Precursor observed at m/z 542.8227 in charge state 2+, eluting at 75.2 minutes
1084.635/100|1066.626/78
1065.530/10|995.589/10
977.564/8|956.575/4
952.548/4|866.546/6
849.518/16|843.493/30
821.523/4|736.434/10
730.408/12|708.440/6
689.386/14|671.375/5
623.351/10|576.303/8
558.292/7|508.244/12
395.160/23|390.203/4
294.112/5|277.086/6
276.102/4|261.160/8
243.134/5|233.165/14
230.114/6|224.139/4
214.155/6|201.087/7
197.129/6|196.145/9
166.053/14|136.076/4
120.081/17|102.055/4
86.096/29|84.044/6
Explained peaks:
84.044	imm(E-H2O)
86.096	imm(L/I)
102.055	imm(E)
201.087	y2-H2O
214.155	a2
224.139	b2-H2O
623.351	b5-NH3
730.408	y6
736.434	b6-NH3
843.493	y7
849.518	b7-NH3
866.546	b7
956.575	y8
995.589	b8
1084.635	parent
Sequence: QLIERILEA
Confidence: 0.99
Other candidates: none
Mods: none
Chemical formula: C48H85N13O15
Error: +1.9 ppm
Backbone bonds with an ion: 5 of 8
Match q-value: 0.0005
From protein: Serine/threonine-protein phosphatase 6 regulatory subunit 3 (PPP6R3, Q5H9R7)
Organism: Homo sapiens
Residues the ladder does not order: E4-L7
Likely interfering peptide: FLESVITQM[+15.9949] (2+, m/z 542.27): y1 166.053, b2 261.160, y2 294.112, b3 390.203, y3 395.160, y4 508.244, b5 576.303, b6 689.386

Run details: Source organism: Homo sapiens. Sample details: run type: fraction series; strain: SK-N-MC expressing HLA-A*02:01; material: cells; health: Ewing sarcoma; treatment: untreated; extract: HLA class I peptides (bb7.2 immunoprecipitation); fraction: 8. Digestion enzyme: none used. Spectrometer: Orbitrap Fusion.